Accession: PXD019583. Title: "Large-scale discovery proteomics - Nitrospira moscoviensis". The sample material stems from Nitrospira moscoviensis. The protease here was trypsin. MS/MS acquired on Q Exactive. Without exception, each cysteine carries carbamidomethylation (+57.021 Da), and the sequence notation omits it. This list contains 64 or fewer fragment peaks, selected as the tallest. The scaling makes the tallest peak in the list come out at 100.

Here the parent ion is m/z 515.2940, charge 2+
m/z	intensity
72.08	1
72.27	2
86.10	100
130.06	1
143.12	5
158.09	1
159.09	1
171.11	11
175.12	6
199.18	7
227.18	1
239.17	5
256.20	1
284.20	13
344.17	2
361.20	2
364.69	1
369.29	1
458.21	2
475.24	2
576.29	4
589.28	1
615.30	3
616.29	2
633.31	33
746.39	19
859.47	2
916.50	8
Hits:
1. LGLLGTNWR (confidence 0.99)
Modified residues: none; Theoretical neutral mass: 1028.5767 Da; Error: -3.2 ppm; Matched intensity: 94%; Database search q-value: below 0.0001; Neutral mass: 1028.573 Da
Peak assignments: 86.10 = imm L/I, 143.12 = a2, 158.09 = y1-NH3, 159.09 = imm W, 171.11 = b2, 175.12 = y1, 199.18 = internal LL-CO, 227.18 = internal LL, 256.20 = a3, 284.20 = b3, 344.17 = y2-NH3, 361.20 = y2, 364.69 = y6-H2O++, 458.21 = y3-NH3, 475.24 = y3, 576.29 = y4, 615.30 = y5-H2O, 633.31 = y5, 746.39 = y6, 859.47 = y7, 916.50 = y8